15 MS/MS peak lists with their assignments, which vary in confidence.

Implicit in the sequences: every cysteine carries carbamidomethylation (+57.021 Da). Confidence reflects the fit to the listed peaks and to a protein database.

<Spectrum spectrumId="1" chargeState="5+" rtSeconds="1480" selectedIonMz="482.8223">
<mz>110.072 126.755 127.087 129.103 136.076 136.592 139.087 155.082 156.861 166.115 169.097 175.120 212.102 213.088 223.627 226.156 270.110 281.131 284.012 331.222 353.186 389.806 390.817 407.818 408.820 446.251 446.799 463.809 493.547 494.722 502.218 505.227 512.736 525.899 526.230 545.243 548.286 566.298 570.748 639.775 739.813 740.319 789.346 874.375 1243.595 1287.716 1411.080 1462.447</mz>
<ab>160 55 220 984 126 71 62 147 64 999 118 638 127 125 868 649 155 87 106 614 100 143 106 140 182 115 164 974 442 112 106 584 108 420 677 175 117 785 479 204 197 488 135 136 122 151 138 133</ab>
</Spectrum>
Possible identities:
  APKPDGPGGGPGGSHMGGNYGDDRR selected as M+1, probable, 90%
Mods: none | Bonds covered: 9 of 24 | Species: Homo sapiens | Residues whose order the peaks leave open: A1-P2, K3-G6, P7-G10, G12-H15, G17-D22
Matched peaks: 175.12 y1 | 331.22 y2 | 166.12 y2++ | 446.25 y3 | 223.63 y3++ | 505.23 y9++ | 570.75 y10++ | 739.81 y14++ | 493.55 y14+++ | 525.90 y15+++ | 169.10 b2 | 566.30 b6 | 548.29 b6-H2O | 127.09 int(GP-CO) | 155.08 int(GP) | 212.10 int(GPG) | 213.09 int(PD) | 226.16 int(PK) | 270.11 int(PDG) | 110.07 immonium H | 136.08 immonium Y | 526.23 y15+++ isotope | 740.32 y14++ isotope

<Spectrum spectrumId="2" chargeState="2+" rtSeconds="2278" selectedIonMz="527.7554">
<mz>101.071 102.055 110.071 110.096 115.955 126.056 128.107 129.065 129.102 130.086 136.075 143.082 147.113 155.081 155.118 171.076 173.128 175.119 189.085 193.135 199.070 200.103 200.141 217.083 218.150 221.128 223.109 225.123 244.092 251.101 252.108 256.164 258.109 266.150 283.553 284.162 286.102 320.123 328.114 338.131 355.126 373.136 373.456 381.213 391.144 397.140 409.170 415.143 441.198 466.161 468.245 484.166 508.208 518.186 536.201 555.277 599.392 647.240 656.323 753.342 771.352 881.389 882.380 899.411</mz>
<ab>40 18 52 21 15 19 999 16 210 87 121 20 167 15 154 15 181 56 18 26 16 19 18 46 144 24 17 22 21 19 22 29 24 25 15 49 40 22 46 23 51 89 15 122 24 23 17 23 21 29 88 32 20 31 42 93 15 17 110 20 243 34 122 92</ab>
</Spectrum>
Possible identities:
  (ac)-LQDTSSYAK, confident, 99%
Mods: acetylation on the N-terminus | Bonds covered: 8 of 8 | Species: Homo sapiens | Residues whose order the peaks leave open: none
Matched peaks: 147.11 y1 | 218.15 y2 | 381.21 y3 | 468.25 y4 | 555.28 y5 | 656.32 y6 | 771.35 y7 | 899.41 y8 | 284.16 b2 | 129.10 y1-H2O | 130.09 y1-NH3 | 200.14 y2-H2O | 753.34 y7-H2O | 882.38 y8-NH3 | 266.15 b2-H2O | 128.11 a1 | 256.16 a2 | 171.08 int(TS-H2O) | 189.09 int(TS) | 199.07 int(DT-H2O) | 217.08 int(DT) | 223.11 int(SY-CO) | 244.09 int(QD) | 251.10 int(SY) | 391.14 int(DTSS) | 409.17 int(SSYA) | 101.07 immonium Q | 136.08 immonium Y

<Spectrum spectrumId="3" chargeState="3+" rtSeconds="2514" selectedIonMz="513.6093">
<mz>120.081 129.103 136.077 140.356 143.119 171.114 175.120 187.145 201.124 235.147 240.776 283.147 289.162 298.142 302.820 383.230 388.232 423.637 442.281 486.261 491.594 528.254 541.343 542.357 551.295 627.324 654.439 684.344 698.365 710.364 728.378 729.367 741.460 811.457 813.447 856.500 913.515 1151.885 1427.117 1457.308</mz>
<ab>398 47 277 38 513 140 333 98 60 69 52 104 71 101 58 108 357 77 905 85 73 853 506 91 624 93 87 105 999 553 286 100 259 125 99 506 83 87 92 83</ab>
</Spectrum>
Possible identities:
  ARGQN(deam)VTIFYVNR, likely, 70%
  ARGQ(deam)NVTIFYVNR, unlikely, 30%
Species: Homo sapiens
Matched peaks under the best match: 175.12 y1 | 289.16 y2 | 388.23 y3 | 551.30 y4 | 698.37 y5 | 811.46 y6 | 528.25 b5 | 627.32 b6 | 728.38 b7 | 710.36 b7-H2O | 201.12 int(VT) | 120.08 immonium F | 136.08 immonium Y

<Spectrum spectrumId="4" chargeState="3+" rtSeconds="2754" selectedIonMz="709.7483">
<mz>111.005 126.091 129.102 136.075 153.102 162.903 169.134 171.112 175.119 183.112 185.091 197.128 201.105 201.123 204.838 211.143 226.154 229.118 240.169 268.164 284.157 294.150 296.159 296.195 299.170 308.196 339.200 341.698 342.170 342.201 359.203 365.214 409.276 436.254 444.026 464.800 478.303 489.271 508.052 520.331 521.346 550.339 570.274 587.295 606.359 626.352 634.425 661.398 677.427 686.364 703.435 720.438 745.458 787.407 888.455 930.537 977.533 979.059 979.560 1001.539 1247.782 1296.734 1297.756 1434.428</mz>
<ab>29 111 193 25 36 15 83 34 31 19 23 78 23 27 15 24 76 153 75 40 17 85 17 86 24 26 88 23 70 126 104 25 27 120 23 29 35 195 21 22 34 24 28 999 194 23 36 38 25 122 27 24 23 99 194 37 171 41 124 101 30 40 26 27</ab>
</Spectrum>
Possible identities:
  (ac)-KPPLQPKPVVLTTVPMPSR, confident, 99%
Mods: acetylation on the N-terminus | Bonds covered: 13 of 18 | Species: Homo sapiens | Residues whose order the peaks leave open: P6-K7, P8-V10, P15-M16, P17-S18
Matched peaks: 175.12 y1 | 359.20 y3 | 587.30 y5 | 294.15 y5++ | 686.36 y6 | 787.41 y7 | 888.46 y8 | 1001.54 y9 | 1296.73 y12 | 930.54 y17++ | 979.06 y18++ | 171.11 b1 | 268.16 b2 | 365.21 b3 | 183.11 b3++ | 478.30 b4 | 606.36 b5 | 342.17 y3-NH3 | 570.27 y5-NH3 | 240.17 a2 | 169.13 int(PV-CO) | 185.09 int(PS) | 197.13 int(PV) | 201.12 int(TV) | 211.14 int(PL) | 226.15 int(PK) | 296.20 int(PVV) | 308.20 int(PPL) | 339.20 int(PLQ) | 409.28 int(PVVL) | 436.25 int(PPLQ) | 521.35 int(PKPVV) | 634.43 int(PKPVVL) | 661.40 int(PPLQPK)

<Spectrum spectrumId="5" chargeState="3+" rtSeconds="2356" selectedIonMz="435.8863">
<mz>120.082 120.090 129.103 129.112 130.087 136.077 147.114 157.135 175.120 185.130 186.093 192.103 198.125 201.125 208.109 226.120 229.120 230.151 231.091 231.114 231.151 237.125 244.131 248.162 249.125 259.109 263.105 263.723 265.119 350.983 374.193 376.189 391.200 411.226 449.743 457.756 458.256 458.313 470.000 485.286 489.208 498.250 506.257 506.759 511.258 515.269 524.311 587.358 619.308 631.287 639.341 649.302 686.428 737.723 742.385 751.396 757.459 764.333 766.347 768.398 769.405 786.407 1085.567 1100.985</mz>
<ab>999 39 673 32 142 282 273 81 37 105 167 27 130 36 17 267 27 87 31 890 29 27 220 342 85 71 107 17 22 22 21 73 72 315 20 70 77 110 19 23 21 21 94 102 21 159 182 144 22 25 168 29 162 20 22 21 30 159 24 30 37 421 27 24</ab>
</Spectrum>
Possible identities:
  EFN(deam)KFDLYTK, confident, 99%
Mods: deamidation on N3 | Bonds covered: 8 of 9 | Species: Homo sapiens | Residues whose order the peaks leave open: E1-F2
Matched peaks: 147.11 y1 | 248.16 y2 | 411.23 y3 | 524.31 y4 | 639.34 y5 | 786.41 y6 | 457.76 y7++ | 515.27 y8++ | 129.10 y1-H2O | 130.09 y1-NH3 | 230.15 y2-H2O | 768.40 y6-H2O | 506.76 y8-NH3++ | 259.11 b2-H2O | 649.30 b5-H2O | 764.33 b6-H2O | 249.13 a2 | 201.13 int(DL-CO) | 229.12 int(DL) | 237.13 int(YT-CO) | 244.13 int(N(deam)K) | 263.11 int(FN(deam)) | 265.12 int(YT) | 376.19 int(FDL) | 391.20 int(FN(deam)K) | 120.08 immonium F | 136.08 immonium Y | 458.26 y7++ isotope

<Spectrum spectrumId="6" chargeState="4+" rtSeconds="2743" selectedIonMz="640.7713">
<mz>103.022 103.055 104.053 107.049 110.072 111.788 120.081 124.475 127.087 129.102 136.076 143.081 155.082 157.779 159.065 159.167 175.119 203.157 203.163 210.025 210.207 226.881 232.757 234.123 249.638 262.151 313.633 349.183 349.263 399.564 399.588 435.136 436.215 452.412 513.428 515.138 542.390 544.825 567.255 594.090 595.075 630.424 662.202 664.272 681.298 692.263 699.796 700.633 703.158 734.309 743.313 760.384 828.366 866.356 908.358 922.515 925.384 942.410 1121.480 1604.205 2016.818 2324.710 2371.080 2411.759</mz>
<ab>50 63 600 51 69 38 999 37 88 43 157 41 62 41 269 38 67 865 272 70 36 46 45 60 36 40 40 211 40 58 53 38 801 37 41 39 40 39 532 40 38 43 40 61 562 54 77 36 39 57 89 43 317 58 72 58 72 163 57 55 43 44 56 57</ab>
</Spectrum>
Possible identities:
  GPPSRGGHM(ox)DDGGYSMNFNMSSSR, likely, 70%
  GPPSRGGHMDDGGYSM(ox)NFNMSSSR, unlikely, 20%
Matched peaks under the best match: 175.12 y1 | 262.15 y2 | 349.18 y3 | 436.22 y4 | 567.26 y5 | 681.30 y6 | 828.37 y7 | 942.41 y8 | 155.08 b2 | 664.27 y6-NH3 | 925.38 y8-NH3 | 234.12 b3-H2O | 127.09 a2 | 104.05 immonium M | 110.07 immonium H | 120.08 immonium F | 136.08 immonium Y

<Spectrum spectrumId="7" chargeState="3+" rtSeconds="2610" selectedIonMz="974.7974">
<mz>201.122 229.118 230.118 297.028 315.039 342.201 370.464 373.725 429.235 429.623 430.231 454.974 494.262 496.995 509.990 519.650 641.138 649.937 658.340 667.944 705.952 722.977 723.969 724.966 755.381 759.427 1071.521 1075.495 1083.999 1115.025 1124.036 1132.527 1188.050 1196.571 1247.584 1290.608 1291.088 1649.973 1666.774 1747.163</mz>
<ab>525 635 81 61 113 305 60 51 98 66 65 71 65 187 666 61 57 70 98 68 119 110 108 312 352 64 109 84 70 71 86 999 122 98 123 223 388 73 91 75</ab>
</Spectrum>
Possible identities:
  DLLSTQPSETLASSDSFASTQPTHSWK selected as M+1, probable, 90%
Mods: none | Bonds covered: 6 of 26 | Species: Homo sapiens | Residues whose order the peaks leave open: D1-L2, T5-Q6, S8-A18, S19-K27
Matched peaks: 1071.52 y9 | 1084.00 y20++ | 1132.53 y21++ | 1290.61 y24++ | 229.12 b2 | 342.20 b3 | 429.24 b4 | 658.34 b6 | 1075.50 y20-NH3++ | 1188.05 y22-NH3++ | 201.12 a2 | 430.23 int(LSTQ)

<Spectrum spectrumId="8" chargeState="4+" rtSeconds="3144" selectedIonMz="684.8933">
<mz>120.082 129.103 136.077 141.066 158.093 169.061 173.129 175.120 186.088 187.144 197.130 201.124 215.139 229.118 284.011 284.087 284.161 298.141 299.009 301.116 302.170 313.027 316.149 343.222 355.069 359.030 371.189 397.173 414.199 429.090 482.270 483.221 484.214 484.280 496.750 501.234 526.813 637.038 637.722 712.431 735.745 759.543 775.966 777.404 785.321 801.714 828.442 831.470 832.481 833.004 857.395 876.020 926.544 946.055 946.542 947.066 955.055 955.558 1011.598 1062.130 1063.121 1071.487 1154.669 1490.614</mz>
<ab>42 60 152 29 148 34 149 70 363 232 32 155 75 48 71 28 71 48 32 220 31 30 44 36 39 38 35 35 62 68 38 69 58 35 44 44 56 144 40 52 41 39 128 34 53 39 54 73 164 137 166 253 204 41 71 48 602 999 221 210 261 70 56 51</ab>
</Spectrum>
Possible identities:
  NADLSITLGTSLQIRPSGNLPLATKR, probable, 90%
Mods: none | Bonds covered: 12 of 25 | Species: Homo sapiens | Residues whose order the peaks leave open: N1-A2, S11-L12, Q13-L20, P21-K25
Matched peaks: 175.12 y1 | 343.22 y6++ | 775.97 y14++ | 876.02 y16++ | 926.54 y17++ | 955.06 y18++ | 637.04 y18+++ | 1011.60 y19++ | 1062.13 y20++ | 186.09 b2 | 301.12 b3 | 414.20 b4 | 501.23 b5 | 828.44 b8 | 946.06 y18-H2O++ | 946.54 y18-NH3++ | 169.06 b2-NH3 | 284.09 b3-NH3 | 397.17 b4-NH3 | 483.22 b5-H2O | 158.09 a2 | 173.13 int(LS-CO) | 187.14 int(IT-CO) | 197.13 int(IT-H2O) | 201.12 int(LS) | 215.14 int(IT) | 229.12 int(DL) | 284.16 int(SIT-H2O) | 298.14 int(DLS-H2O) | 302.17 int(SIT) | 316.15 int(DLS) | 955.56 y18++ isotope

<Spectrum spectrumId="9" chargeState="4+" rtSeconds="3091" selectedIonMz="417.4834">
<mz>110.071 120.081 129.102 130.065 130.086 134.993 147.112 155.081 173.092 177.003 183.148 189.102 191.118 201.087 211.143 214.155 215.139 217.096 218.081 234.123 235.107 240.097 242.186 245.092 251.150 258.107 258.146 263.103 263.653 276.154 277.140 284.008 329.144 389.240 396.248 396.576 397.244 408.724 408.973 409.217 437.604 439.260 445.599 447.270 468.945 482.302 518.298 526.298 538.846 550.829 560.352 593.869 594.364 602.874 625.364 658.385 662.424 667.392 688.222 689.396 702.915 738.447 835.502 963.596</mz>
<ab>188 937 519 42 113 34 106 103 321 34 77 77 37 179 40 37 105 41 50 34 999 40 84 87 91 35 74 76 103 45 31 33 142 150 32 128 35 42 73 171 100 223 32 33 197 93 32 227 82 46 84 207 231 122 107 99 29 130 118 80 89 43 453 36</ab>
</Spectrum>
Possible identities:
  N(deam)FAEQLKPLVHLEK, confident, 99%
Mods: deamidation on N1 | Bonds covered: 12 of 13 | Species: Homo sapiens | Residues whose order the peaks leave open: N1-F2
Matched peaks: 147.11 y1 | 276.15 y2 | 389.24 y3 | 526.30 y4 | 263.65 y4++ | 625.36 y5 | 738.45 y6 | 835.50 y7 | 963.60 y8 | 482.30 y8++ | 538.85 y9++ | 602.87 y10++ | 667.39 y11++ | 702.92 y12++ | 468.95 y12+++ | 263.10 b2 | 129.10 y1-H2O | 130.09 y1-NH3 | 258.15 y2-H2O | 593.87 y10-H2O++ | 594.36 y10-NH3++ | 658.39 y11-H2O++ | 245.09 b2-H2O | 235.11 a2 | 173.09 int(AE-CO) | 183.15 int(PL-CO) | 201.09 int(AE) | 211.14 int(PL) | 240.10 int(EQ-H2O) | 242.19 int(LK) | 251.15 int(HL) | 258.11 int(EQ) | 329.14 int(AEQ) | 447.27 int(PLVH) | 560.35 int(PLVHL) | 689.40 int(PLVHLE) | 110.07 immonium H | 120.08 immonium F

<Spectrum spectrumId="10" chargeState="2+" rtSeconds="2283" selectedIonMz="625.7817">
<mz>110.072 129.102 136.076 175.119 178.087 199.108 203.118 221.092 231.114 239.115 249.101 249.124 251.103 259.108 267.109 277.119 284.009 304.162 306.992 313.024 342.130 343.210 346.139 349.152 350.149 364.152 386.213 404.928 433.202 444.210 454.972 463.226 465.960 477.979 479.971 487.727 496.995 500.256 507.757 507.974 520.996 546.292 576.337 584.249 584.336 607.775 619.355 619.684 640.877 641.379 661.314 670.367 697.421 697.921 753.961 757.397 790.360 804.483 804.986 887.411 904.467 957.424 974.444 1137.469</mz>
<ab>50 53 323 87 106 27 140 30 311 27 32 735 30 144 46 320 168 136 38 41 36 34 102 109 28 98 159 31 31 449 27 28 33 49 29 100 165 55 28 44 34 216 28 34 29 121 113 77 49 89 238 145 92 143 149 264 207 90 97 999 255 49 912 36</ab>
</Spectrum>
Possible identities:
  (ac)-AYSPEDLEER, confident, 99%
Mods: acetylation on the N-terminus | Bonds covered: 8 of 9 | Species: Homo sapiens | Residues whose order the peaks leave open: A1-Y2
Matched peaks: 175.12 y1 | 304.16 y2 | 433.20 y3 | 546.29 y4 | 661.31 y5 | 790.36 y6 | 887.41 y7 | 444.21 y7++ | 974.44 y8 | 487.73 y8++ | 277.12 b2 | 364.15 b3 | 957.42 y8-NH3 | 259.11 b2-H2O | 346.14 b3-H2O | 249.12 a2 | 251.10 int(YS) | 342.13 int(PED) | 136.08 immonium Y

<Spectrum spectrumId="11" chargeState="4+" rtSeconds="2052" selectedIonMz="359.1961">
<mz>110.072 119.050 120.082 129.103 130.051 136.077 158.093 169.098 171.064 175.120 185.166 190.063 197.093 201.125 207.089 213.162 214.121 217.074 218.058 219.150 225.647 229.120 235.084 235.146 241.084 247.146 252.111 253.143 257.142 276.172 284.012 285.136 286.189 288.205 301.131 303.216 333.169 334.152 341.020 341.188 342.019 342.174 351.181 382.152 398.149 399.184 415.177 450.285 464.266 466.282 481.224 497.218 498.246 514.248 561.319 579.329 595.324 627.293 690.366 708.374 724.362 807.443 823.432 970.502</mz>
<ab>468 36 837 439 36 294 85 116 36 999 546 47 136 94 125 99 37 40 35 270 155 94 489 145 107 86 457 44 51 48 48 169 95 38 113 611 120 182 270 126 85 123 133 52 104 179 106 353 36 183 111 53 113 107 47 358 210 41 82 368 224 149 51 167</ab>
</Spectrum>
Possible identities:
  (carb)-LVSHFVEEFKR, confident, 99%
Mods: carbamylation on the N-terminus | Bonds covered: 6 of 10 | Species: Homo sapiens | Residues whose order the peaks leave open: L1-F5
Matched peaks: 175.12 y1 | 303.22 y2 | 450.29 y3 | 225.65 y3++ | 579.33 y4 | 708.37 y5 | 807.44 y6 | 158.09 y1-NH3 | 286.19 y2-NH3 | 561.32 y4-H2O | 690.37 y5-H2O | 129.10 a1 | 201.13 int(VE-CO) | 219.15 int(FV-CO) | 229.12 int(VE) | 247.15 int(FV) | 257.14 int(HF-CO) | 276.17 int(FK) | 285.14 int(HF) | 110.07 immonium H | 120.08 immonium F

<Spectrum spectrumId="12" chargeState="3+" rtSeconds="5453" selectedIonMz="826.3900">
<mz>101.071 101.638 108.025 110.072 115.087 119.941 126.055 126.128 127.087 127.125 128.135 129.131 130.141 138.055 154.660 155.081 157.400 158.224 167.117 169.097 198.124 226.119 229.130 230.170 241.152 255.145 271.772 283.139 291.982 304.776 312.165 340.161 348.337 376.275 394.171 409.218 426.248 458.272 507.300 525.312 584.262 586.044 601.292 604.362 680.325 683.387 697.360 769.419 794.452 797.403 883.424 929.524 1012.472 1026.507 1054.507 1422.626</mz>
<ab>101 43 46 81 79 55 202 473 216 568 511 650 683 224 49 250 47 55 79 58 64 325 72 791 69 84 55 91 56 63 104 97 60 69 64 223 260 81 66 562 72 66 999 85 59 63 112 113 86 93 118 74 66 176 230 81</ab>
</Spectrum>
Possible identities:
  RESLDPVQEPGGQ(deam)AEADGDVPGPR, likely, 65%
  RESLDPVQEPGGQAEADGDVPGPR selected as M+1, unlikely, 20%
Species: Homo sapiens
Matched peaks under the best match: 426.25 y4 | 525.31 y5 | 697.36 y7 | 883.42 y9 | 1012.47 y10 | 601.29 b5 | 797.40 b7 | 1054.51 b9 | 255.15 y2-NH3 | 312.17 y3-NH3 | 409.22 y4-NH3 | 584.26 b5-NH3 | 680.33 b6-H2O | 769.42 a7 | 101.07 immonium Q

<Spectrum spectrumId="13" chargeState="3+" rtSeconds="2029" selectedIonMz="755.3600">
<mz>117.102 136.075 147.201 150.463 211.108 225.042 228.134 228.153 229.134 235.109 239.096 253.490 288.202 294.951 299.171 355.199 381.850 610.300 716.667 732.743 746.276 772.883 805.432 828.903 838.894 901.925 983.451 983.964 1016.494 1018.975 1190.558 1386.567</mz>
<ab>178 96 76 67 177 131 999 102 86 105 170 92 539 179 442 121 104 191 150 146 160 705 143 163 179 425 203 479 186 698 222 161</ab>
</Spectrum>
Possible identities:
  VQAYEEPSVASSPN(deam)GKESDLR, probable, 90%
Mods: deamidation on N14 | Bonds covered: 7 of 20 | Species: Homo sapiens | Residues whose order the peaks leave open: V1-Q2, P7-A10, P13-D19, L20-R21
Matched peaks: 288.20 y2 | 1016.49 y9 | 1190.56 y11 | 772.88 y15++ | 901.93 y17++ | 983.45 y18++ | 1018.98 y19++ | 228.13 b2 | 299.17 b3 | 828.90 y16-NH3++ | 211.11 b2-NH3 | 235.11 int(AY) | 355.20 int(PSVA) | 136.08 immonium Y

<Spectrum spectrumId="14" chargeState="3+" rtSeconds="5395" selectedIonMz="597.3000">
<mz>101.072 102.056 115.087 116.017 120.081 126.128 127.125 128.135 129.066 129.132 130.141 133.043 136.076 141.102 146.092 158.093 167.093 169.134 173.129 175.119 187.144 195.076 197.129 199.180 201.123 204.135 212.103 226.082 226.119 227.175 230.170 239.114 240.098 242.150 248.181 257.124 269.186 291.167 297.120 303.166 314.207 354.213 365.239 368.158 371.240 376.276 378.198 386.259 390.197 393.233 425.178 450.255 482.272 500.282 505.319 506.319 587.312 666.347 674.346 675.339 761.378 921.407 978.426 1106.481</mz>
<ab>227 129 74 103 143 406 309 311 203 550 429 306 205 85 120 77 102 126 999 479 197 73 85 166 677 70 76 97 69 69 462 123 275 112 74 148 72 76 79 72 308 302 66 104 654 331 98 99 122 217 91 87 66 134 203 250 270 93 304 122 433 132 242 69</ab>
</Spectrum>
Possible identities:
  SLIIQQQGCSSSEPVR selected as M+1, likely, 70%
  SLIIQQ(deam)QGCSSSEPVR, unlikely, 10%
  SLIIQ(deam)QQGCSSSEPVR, unlikely, 10%
Species: Homo sapiens
Matched peaks under the best match: 175.12 y1 | 371.24 y3 | 500.28 y4 | 587.31 y5 | 674.35 y6 | 761.38 y7 | 921.41 y8 | 978.43 y9 | 1106.48 y10 | 201.12 b2 | 314.21 b3 | 158.09 y1-NH3 | 354.21 y3-NH3 | 482.27 y4-H2O | 173.13 a2 | 101.07 immonium Q | 102.06 immonium E | 133.04 immonium C(cam)

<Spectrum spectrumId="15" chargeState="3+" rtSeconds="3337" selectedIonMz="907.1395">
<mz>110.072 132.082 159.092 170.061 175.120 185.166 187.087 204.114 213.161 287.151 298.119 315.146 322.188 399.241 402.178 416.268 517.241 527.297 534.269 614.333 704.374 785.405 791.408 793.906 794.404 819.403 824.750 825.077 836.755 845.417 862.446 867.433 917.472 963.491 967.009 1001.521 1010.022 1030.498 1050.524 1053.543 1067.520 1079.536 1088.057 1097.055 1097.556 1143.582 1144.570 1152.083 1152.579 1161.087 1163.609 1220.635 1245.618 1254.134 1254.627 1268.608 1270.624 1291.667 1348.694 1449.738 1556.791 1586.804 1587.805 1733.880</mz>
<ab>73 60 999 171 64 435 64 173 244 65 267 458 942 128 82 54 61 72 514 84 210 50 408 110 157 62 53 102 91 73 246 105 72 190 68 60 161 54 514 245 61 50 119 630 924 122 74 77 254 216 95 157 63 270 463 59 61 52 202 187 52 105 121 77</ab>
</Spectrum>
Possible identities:
  LVWQSSSVVFHTGAGISTASGIPDFR, confident, 99%
Mods: none | Bonds covered: 20 of 25 | Species: Homo sapiens | Residues whose order the peaks leave open: L1-V2, S7-V9, G21-I22, P23-D24
Matched peaks: 175.12 y1 | 322.19 y2 | 534.27 y4 | 704.37 y6 | 791.41 y7 | 862.45 y8 | 963.49 y9 | 1050.52 y10 | 1163.61 y11 | 1220.64 y12 | 1291.67 y13 | 1348.69 y14 | 1449.74 y15 | 1586.80 y16 | 793.91 y16++ | 1733.88 y17 | 867.43 y17++ | 1010.02 y20++ | 1053.54 y21++ | 1097.06 y22++ | 1161.09 y23++ | 1254.13 y24++ | 213.16 b2 | 399.24 b3 | 527.30 b4 | 614.33 b5 | 1556.79 b15 | 517.24 y4-NH3 | 845.42 y8-NH3 | 1001.52 y20-NH3++ | 1088.06 y22-H2O++ | 1152.08 y23-H2O++ | 1152.58 y23-NH3++ | 1245.62 y24-NH3++ | 185.17 a2 | 287.15 int(WQ-CO) | 315.15 int(WQ) | 402.18 int(WQS) | 110.07 immonium H | 159.09 immonium W | 794.40 y16++ isotope | 1097.56 y22++ isotope | 1254.63 y24++ isotope | 1587.81 y16 isotope

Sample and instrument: Sample origin: Homo sapiens. Proteins were cut into peptides with trypsin. Fragmentation mode: HCD.